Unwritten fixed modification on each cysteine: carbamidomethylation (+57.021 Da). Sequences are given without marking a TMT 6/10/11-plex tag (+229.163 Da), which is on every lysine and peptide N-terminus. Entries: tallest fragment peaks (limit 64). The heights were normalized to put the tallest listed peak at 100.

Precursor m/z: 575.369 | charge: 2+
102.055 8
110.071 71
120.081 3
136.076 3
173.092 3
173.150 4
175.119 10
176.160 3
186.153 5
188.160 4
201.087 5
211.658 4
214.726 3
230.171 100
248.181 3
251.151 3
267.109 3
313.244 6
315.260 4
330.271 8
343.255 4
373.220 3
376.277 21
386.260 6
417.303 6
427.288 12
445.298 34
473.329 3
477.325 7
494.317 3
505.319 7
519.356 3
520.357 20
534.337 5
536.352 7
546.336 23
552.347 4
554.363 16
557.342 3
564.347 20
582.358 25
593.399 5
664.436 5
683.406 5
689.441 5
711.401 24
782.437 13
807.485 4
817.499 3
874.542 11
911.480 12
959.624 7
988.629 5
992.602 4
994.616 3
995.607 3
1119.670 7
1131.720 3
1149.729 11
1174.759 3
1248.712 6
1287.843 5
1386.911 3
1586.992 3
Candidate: LHLAIPTR - 0.90
Modifications: only the fixed ones
Calculated mass: 1148.7233 Da
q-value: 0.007
Precursor neutral mass: 1148.723 Da
Fragment matches: imm(H) 110.07 | y1 175.12 | cleaved tag 230.17 | a1 315.26 | b1 343.26 | y3 373.22 | y5 557.34 | b3 593.40 | b4 664.44 | y7 807.49 | prec 1149.73

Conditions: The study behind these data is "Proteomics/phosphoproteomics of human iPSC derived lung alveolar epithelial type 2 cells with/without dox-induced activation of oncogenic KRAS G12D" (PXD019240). The sample comes from Homo sapiens. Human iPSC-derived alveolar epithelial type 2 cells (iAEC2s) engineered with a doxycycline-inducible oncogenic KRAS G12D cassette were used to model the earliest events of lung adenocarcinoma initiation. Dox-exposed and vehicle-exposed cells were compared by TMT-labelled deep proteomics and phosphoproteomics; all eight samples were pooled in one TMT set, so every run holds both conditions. Recorded for this sample: strain: iPSC line with NKX2-1 GFP and SFTPC tdTomato reporters; material: iPSC-derived alveolar epithelial type 2 cells; genotype: doxycycline-inducible KRAS G12D in AAVS1; extract: whole proteome; tmt mix: doxycycline vs vehicle. Digestion of the proteins employed trypsin. What were the spectra measured on? Q Exactive HF-X. Multiply charged fragments may be listed at their singly charged m/z, since the data were charge-deconvoluted.